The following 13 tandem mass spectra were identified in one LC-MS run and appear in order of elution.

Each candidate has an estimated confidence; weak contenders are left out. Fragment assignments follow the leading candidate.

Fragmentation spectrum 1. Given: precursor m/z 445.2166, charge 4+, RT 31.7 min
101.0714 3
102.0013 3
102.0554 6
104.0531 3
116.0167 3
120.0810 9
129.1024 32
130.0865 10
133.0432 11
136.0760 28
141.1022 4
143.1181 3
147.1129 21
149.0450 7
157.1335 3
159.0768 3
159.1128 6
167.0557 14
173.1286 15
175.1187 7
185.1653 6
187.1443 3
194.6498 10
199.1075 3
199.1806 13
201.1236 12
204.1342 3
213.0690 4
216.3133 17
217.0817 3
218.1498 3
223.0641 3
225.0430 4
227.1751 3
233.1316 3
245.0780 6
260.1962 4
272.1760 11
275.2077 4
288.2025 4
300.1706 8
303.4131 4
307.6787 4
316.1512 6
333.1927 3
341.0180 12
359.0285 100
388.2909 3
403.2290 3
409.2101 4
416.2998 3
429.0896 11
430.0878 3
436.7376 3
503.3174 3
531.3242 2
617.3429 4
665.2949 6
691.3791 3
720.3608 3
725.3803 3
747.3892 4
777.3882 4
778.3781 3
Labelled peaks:
| m/z | ion |
|---|---|
| 102.0554 | immonium E |
| 129.1024 | y1-H2O |
| 130.0865 | y1-NH3 |
| 133.0432 | a1 |
| 136.0760 | immonium Y |
| 147.1129 | y1 |
| 194.6498 | y3 2+ |
| 275.2077 | y2 |
| 307.6787 | y5-H2O 2+ |
| 388.2909 | y3 |
| 503.3174 | y4 |
| 747.3892 | y6 |
Candidate sequences:
- C[+57.0215]PEDRPIYDEDLKK: high, 90%

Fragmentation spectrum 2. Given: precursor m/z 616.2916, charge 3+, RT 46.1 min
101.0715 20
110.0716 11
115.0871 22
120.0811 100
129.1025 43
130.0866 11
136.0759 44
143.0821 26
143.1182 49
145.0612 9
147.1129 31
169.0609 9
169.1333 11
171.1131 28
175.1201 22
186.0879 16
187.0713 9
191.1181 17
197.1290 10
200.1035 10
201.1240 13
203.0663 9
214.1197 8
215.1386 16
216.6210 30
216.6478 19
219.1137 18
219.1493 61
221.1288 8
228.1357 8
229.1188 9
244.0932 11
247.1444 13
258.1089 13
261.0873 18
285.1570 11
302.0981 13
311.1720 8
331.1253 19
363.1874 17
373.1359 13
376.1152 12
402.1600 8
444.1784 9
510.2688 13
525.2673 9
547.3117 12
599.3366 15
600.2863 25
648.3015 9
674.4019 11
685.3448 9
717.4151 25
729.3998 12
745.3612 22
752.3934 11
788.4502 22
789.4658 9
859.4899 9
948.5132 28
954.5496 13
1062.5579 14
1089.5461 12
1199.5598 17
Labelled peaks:
| m/z | ion |
|---|---|
| 101.0715 | immonium Q |
| 110.0716 | immonium H |
| 120.0811 | immonium F |
| 129.1025 | y1-H2O |
| 130.0866 | y1-NH3 |
| 147.1129 | y1 |
| 219.1493 | a2 |
| 247.1444 | b2 |
| 331.1253 | SDQ internal |
| 402.1600 | SDQA internal |
| 600.2863 | y11 2+ |
| 648.3015 | b6 |
| 685.3448 | y5 |
| 1199.5598 | y11 |
Candidate sequences:
- FVSDQAPSGMAALC[+57.0215]QHK: high, 90%

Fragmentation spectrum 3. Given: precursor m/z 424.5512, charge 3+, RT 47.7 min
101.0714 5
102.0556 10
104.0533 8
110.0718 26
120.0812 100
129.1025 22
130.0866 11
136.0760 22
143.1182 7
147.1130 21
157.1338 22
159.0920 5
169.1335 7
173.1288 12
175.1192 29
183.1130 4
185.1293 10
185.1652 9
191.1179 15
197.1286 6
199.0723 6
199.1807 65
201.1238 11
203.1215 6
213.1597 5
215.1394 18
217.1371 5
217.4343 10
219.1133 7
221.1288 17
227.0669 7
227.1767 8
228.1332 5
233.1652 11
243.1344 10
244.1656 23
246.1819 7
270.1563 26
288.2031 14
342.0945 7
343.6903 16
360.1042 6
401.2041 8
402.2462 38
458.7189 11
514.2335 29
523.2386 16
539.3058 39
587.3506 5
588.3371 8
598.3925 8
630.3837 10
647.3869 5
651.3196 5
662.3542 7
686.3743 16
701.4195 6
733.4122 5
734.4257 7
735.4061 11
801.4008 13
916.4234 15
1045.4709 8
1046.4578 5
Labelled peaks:
| m/z | ion |
|---|---|
| 102.0556 | immonium E |
| 110.0718 | immonium H |
| 120.0812 | immonium F |
| 175.1192 | y1 |
| 199.1807 | a2 |
| 215.1394 | IE-CO internal |
| 227.1767 | b2 |
| 228.1332 | NL internal |
| 243.1344 | IE internal |
| 270.1563 | y4 2+ |
| 288.2031 | y2 |
| 342.0945 | EDD-H2O internal |
| 343.6903 | y5 2+ |
| 360.1042 | EDD internal |
| 401.2041 | y6 2+ |
| 402.2462 | y3 |
| 458.7189 | y7 2+ |
| 514.2335 | y8-H2O 2+ |
| 523.2386 | y8 2+ |
| 539.3058 | y4 |
| 686.3743 | y5 |
| 801.4008 | y6 |
| 916.4234 | y7 |
| 1045.4709 | y8 |
Candidate sequences:
- LIEDDFHNLR: very high, 99%

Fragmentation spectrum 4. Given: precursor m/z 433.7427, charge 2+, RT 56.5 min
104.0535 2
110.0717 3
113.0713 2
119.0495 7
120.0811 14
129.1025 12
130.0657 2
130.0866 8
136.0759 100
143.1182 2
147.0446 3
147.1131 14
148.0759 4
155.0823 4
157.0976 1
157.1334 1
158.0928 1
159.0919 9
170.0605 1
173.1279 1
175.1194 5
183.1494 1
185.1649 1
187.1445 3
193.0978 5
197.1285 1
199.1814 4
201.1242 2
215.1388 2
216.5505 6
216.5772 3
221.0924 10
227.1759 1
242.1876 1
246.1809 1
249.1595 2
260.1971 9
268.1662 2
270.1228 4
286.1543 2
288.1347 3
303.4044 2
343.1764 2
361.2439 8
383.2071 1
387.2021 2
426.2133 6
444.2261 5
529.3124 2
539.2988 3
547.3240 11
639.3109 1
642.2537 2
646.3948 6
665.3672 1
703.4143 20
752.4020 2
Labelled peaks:
| m/z | ion |
|---|---|
| 129.1025 | y1-H2O |
| 130.0866 | y1-NH3 |
| 136.0759 | immonium Y |
| 147.1131 | y1 |
| 157.0976 | GV internal |
| 159.0919 | immonium W |
| 187.1445 | TI-CO internal |
| 193.0978 | a2 |
| 197.1285 | TI-H2O internal |
| 215.1388 | TI internal |
| 221.0924 | b2 |
| 242.1876 | y2-H2O |
| 260.1971 | y2 |
| 270.1228 | WT-H2O internal |
| 286.1543 | VW internal |
| 288.1347 | WT internal |
| 343.1764 | GVW internal |
| 361.2439 | y3 |
| 387.2021 | VWT internal |
| 444.2261 | GVWT internal |
| 529.3124 | y4-H2O |
| 547.3240 | y4 |
| 646.3948 | y5 |
| 703.4143 | y6 |
Candidate sequences:
- YGVWTIK: very high, 99%

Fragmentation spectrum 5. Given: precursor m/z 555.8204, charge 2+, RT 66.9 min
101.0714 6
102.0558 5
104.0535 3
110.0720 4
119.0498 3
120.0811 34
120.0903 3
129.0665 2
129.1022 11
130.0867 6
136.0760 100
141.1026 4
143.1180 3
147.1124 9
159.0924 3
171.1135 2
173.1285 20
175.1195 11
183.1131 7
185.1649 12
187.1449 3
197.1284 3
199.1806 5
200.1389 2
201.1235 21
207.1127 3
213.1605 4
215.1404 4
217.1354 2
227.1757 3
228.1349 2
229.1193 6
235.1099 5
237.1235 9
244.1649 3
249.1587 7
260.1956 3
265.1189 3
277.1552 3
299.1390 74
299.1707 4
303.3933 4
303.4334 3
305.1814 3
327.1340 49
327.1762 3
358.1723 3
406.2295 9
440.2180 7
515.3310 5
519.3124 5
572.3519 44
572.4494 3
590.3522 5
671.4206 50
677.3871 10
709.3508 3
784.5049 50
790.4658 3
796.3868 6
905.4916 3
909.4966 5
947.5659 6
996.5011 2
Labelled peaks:
| m/z | ion |
|---|---|
| 101.0714 | immonium Q |
| 136.0760 | immonium Y |
| 143.1180 | GL-CO internal |
| 171.1135 | GL internal |
| 175.1195 | y1 |
| 185.1649 | IV-CO internal |
| 200.1389 | QV-CO internal |
| 213.1605 | IV internal |
| 228.1349 | QV internal |
| 249.1587 | YI-CO internal |
| 277.1552 | YI internal |
| 299.1390 | a2 |
| 299.1707 | GLQ internal |
| 327.1340 | b2 |
| 440.2180 | b3 |
| 515.3310 | y4 |
| 572.3519 | y5 |
| 671.4206 | y6 |
| 784.5049 | y7 |
| 947.5659 | y8 |
Candidate sequences:
- YYIVGLQVR: very high, 99%

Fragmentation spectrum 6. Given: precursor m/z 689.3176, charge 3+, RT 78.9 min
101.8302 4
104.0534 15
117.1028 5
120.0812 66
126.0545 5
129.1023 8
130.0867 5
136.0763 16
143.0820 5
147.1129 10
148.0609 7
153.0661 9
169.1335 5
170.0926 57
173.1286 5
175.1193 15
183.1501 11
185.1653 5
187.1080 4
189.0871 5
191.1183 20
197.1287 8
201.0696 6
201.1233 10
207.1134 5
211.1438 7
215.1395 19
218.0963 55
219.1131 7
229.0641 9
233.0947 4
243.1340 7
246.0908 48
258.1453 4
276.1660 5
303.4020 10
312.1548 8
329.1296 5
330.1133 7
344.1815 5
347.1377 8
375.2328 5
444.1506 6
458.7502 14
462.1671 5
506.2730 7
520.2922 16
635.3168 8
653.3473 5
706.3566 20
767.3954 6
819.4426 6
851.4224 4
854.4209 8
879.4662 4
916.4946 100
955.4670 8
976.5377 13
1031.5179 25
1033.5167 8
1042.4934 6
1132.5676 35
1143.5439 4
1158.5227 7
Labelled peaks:
| m/z | ion |
|---|---|
| 104.0534 | immonium M |
| 120.0812 | immonium F |
| 175.1193 | y1 |
| 347.1377 | a3 |
| 375.2328 | y3 |
| 506.2730 | y4 |
| 653.3473 | y5 |
| 767.3954 | y6 |
| 854.4209 | y7 |
| 955.4670 | y8 |
| 1042.4934 | y9 |
| 1143.5439 | y10 |
Candidate sequences:
- VC[+57.0215]DGSLGSFTSTSNFMSIR: very high, 99%

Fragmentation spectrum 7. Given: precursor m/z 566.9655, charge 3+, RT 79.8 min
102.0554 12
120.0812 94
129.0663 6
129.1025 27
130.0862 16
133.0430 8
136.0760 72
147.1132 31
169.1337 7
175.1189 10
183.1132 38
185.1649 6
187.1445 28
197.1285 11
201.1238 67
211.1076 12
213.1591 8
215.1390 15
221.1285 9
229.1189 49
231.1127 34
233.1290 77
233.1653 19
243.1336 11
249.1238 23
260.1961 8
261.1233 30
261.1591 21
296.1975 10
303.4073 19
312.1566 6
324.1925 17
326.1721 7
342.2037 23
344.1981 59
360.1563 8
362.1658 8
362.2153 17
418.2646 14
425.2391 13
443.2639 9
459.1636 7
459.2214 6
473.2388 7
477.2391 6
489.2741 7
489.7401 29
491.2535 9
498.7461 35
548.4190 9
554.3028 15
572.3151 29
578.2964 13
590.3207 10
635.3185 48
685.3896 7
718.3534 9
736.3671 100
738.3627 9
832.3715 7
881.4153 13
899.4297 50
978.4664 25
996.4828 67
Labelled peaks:
| m/z | ion |
|---|---|
| 102.0554 | a1 |
| 120.0812 | immonium F |
| 129.1025 | y1-H2O |
| 130.0862 | y1-NH3 |
| 133.0430 | immonium C(cam) |
| 136.0760 | immonium Y |
| 147.1132 | y1 |
| 185.1649 | VI-CO internal |
| 187.1445 | TI-CO internal |
| 197.1285 | TI-H2O internal |
| 201.1238 | a2 |
| 211.1076 | b2-H2O |
| 213.1591 | VI internal |
| 215.1390 | TI internal |
| 221.1285 | FT-CO internal |
| 229.1189 | b2 |
| 231.1127 | FT-H2O internal |
| 233.1290 | PY-CO internal |
| 233.1653 | IF-CO internal |
| 249.1238 | FT internal |
| 260.1961 | y2 |
| 261.1233 | PY internal |
| 261.1591 | IF internal |
| 324.1925 | b3-H2O |
| 342.2037 | b3 |
| 418.2646 | y4 |
| 489.2741 | b4 |
| 489.7401 | y9-H2O 2+ |
| 498.7461 | y9 2+ |
| 578.2964 | y5 |
| 590.3207 | b5 |
| 635.3185 | y6 |
| 685.3896 | b6-H2O |
| 718.3534 | y7-H2O |
| 736.3671 | y7 |
| 881.4153 | y8-H2O |
| 899.4297 | y8 |
| 978.4664 | y9-H2O |
| 996.4828 | y9 |
Candidate sequences:
- EVIFTIPYTGC[+57.0215]GTIK: very high, 99%

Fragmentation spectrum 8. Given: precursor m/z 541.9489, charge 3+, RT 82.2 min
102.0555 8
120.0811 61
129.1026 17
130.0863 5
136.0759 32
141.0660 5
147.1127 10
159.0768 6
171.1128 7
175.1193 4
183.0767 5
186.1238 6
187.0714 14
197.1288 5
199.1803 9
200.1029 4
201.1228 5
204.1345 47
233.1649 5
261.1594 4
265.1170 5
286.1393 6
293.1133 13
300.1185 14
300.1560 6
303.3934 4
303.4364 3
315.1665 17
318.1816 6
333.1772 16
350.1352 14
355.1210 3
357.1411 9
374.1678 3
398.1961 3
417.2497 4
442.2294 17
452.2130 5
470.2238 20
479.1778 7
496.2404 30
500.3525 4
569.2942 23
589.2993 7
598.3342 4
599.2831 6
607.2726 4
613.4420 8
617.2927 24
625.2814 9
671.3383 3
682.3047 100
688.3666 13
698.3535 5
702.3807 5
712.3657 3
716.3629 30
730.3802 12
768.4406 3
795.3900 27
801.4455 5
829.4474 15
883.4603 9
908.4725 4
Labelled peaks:
| m/z | ion |
|---|---|
| 102.0555 | immonium E |
| 120.0811 | immonium F |
| 129.1026 | y1-H2O |
| 130.0863 | y1-NH3 |
| 136.0759 | immonium Y |
| 147.1127 | y1 |
| 159.0768 | GE-CO internal |
| 171.1128 | GL internal |
| 186.1238 | y2-H2O |
| 187.0714 | GE internal |
| 197.1288 | b2 |
| 204.1345 | y2 |
| 233.1649 | LF-CO internal |
| 261.1594 | LF internal |
| 265.1170 | EY-CO internal |
| 286.1393 | DGL internal |
| 293.1133 | EY internal |
| 300.1185 | PSD internal |
| 300.1560 | IGE internal |
| 315.1665 | y3-H2O |
| 318.1816 | GLF internal |
| 333.1772 | y3 |
| 350.1352 | GEY internal |
| 357.1411 | PSDG internal |
| 398.1961 | y7 2+ |
| 470.2238 | PSDGL internal |
| 479.1778 | GEYE internal |
| 496.2404 | y4 |
| 569.2942 | b6 |
| 607.2726 | y5-H2O |
| 617.2927 | PSDGLF internal |
| 625.2814 | y5 |
| 682.3047 | y6 |
| 688.3666 | a7 |
| 698.3535 | b7-H2O |
| 716.3629 | b7 |
| 795.3900 | y7 |
| 801.4455 | a8 |
| 829.4474 | b8 |
| 908.4725 | y8 |
Candidate sequences:
- VPSDGLFLIGEYEGK: very high, 99%

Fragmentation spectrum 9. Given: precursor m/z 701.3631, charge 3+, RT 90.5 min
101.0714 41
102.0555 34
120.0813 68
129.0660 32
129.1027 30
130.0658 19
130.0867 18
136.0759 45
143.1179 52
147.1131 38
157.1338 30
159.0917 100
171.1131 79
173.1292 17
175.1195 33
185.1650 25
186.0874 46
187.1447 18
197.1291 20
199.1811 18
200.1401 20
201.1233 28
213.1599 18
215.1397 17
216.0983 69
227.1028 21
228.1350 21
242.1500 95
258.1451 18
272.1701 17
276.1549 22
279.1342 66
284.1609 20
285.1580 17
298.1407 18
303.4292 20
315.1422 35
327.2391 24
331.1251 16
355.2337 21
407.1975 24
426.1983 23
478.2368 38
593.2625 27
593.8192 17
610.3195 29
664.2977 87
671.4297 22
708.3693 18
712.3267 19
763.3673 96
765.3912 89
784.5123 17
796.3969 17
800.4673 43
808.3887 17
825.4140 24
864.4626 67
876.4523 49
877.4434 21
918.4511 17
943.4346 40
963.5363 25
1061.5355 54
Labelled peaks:
| m/z | ion |
|---|---|
| 101.0714 | immonium Q |
| 102.0555 | immonium E |
| 159.0917 | immonium W |
| 175.1195 | y1 |
| 216.0983 | b2 |
| 285.1580 | a3 |
| 298.1407 | PEA internal |
| 426.1983 | PEAQ internal |
| 610.3195 | PEAQAL internal |
| 708.3693 | y6 |
| 712.3267 | b7 |
| 765.3912 | y7 |
| 800.4673 | y8-CH4SO |
| 808.3887 | b8-NH3 |
| 825.4140 | b8 |
| 864.4626 | y8 |
| 963.5363 | y9 |
Candidate sequences:
- TNPEAQALWQVVGSSVIM[+15.9949]R: high, 90%

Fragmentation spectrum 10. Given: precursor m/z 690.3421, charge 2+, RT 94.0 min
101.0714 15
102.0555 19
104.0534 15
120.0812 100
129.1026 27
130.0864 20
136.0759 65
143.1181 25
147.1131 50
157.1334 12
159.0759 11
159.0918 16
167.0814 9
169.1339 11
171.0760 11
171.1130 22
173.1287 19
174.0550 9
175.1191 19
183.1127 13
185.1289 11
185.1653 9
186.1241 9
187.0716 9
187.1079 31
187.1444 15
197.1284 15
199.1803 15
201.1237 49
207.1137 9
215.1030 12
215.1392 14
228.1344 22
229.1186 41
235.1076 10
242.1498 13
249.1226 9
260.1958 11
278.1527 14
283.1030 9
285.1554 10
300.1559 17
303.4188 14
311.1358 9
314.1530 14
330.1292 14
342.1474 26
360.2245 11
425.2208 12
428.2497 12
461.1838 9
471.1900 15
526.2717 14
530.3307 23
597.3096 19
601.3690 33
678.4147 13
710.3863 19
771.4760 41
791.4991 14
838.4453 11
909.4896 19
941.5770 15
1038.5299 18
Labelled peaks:
| m/z | ion |
|---|---|
| 101.0714 | immonium Q |
| 102.0555 | immonium E |
| 104.0534 | immonium M |
| 120.0812 | immonium F |
| 129.1026 | y1-H2O |
| 130.0864 | y1-NH3 |
| 147.1131 | y1 |
| 278.1527 | y2 |
| 300.1559 | VEA internal |
| 314.1530 | a3 |
| 342.1474 | b3 |
| 425.2208 | y3 |
| 471.1900 | b4 |
| 526.2717 | y4 |
| 597.3096 | y5 |
| 710.3863 | y6 |
| 838.4453 | y7 |
| 909.4896 | y8 |
| 1038.5299 | y9 |
Candidate sequences:
- [-17.0265]-QMVEAQLATFMK: very high, 99%

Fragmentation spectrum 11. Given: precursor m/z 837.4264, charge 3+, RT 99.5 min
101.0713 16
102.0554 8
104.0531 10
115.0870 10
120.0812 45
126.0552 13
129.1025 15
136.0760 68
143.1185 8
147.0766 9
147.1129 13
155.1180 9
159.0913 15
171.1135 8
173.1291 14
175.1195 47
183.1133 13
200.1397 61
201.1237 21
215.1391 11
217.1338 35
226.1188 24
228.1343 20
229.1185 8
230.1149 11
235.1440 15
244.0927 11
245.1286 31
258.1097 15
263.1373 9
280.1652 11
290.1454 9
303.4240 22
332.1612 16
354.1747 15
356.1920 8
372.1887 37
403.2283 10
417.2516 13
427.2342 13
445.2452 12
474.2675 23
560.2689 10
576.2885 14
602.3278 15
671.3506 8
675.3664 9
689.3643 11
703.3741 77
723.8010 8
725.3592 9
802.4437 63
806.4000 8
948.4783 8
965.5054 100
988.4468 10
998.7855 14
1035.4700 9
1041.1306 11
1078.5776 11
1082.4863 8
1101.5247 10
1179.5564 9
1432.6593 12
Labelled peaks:
| m/z | ion |
|---|---|
| 101.0713 | immonium Q |
| 102.0554 | immonium E |
| 120.0812 | immonium F |
| 136.0760 | immonium Y |
| 173.1291 | a2 |
| 175.1195 | y1 |
| 183.1133 | b2-H2O |
| 200.1397 | NI-CO internal |
| 201.1237 | b2 |
| 217.1338 | PF-CO internal |
| 228.1343 | NI internal |
| 229.1185 | ID internal |
| 230.1149 | TQ internal |
| 235.1440 | YV-CO internal |
| 244.0927 | DQ internal |
| 245.1286 | PF internal |
| 258.1097 | QE internal |
| 263.1373 | YV internal |
| 280.1652 | b3-H2O |
| 290.1454 | y2 |
| 332.1612 | SPF internal |
| 403.2283 | y3 |
| 417.2516 | a4 |
| 427.2342 | b4-H2O |
| 445.2452 | b4 |
| 474.2675 | y4 |
| 560.2689 | PFSID internal |
| 602.3278 | y5 |
| 671.3506 | b6-H2O |
| 689.3643 | b6 |
| 703.3741 | y6 |
| 802.4437 | y7 |
| 948.4783 | y8-NH3 |
| 965.5054 | y8 |
| 1078.5776 | y9 |
| 1432.6593 | b13 |
Candidate sequences:
- LSPFPFSIDQEGNIYVTQALDR: very high, 99%

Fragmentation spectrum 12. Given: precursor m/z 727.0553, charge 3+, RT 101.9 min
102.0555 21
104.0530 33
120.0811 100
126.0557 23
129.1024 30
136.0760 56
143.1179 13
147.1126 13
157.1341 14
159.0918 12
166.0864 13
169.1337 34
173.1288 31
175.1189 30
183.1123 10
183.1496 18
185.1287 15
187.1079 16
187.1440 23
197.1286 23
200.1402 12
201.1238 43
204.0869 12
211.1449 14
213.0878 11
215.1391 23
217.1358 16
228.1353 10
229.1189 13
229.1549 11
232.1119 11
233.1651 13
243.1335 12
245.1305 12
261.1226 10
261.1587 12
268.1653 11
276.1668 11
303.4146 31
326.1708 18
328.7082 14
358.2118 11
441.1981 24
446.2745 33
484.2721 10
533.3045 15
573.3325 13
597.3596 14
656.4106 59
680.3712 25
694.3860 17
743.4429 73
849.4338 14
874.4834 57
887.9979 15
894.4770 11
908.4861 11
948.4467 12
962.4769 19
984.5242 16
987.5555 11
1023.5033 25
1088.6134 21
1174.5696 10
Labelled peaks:
| m/z | ion |
|---|---|
| 102.0555 | immonium E |
| 104.0530 | immonium M |
| 136.0760 | immonium Y |
| 173.1288 | a2 |
| 175.1189 | y1 |
| 183.1123 | b2-H2O |
| 201.1238 | b2 |
| 268.1653 | PLG internal |
| 276.1668 | y2 |
| 328.7082 | y6 2+ |
| 446.2745 | y4 |
| 656.4106 | y6 |
| 743.4429 | y7 |
| 874.4834 | y8 |
| 987.5555 | y9 |
| 1088.6134 | y10 |
| 1174.5696 | b11-H2O |
Candidate sequences:
- LSISGNYNLETLMSPLGITR: very high, 99%

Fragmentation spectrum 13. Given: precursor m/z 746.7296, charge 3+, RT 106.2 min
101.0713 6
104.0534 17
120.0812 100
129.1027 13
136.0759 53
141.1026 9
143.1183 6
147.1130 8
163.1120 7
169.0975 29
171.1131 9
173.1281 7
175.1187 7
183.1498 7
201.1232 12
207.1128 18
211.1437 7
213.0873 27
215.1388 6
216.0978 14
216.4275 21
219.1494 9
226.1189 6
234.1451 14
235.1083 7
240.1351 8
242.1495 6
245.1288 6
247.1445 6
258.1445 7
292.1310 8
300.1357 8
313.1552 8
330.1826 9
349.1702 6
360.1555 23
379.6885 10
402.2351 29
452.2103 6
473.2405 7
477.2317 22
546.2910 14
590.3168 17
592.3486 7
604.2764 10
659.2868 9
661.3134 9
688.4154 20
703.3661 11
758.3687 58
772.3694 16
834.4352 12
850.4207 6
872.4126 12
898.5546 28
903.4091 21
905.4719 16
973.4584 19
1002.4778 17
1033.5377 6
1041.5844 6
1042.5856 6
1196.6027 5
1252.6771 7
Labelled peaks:
| m/z | ion |
|---|---|
| 101.0713 | immonium Q |
| 104.0534 | immonium M |
| 129.1027 | y1-H2O |
| 136.0759 | immonium Y |
| 147.1130 | y1 |
| 234.1451 | y2 |
| 349.1702 | y3 |
| 477.2317 | y5 |
| 590.3168 | y6 |
| 834.4352 | y8 |
| 905.4719 | y9 |
| 1033.5377 | y10 |
| 1042.5856 | b11 |
| 1196.6027 | y11 |
Candidate sequences:
- AALTEVSLGSIYQAMILGADSK: high, 90%

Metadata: Species listed for the study: Homo sapiens and Mus musculus. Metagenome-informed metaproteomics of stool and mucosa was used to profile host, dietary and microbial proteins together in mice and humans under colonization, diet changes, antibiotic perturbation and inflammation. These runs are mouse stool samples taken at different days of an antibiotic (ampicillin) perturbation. For digestion, trypsin was used. Dissociation method: HCD.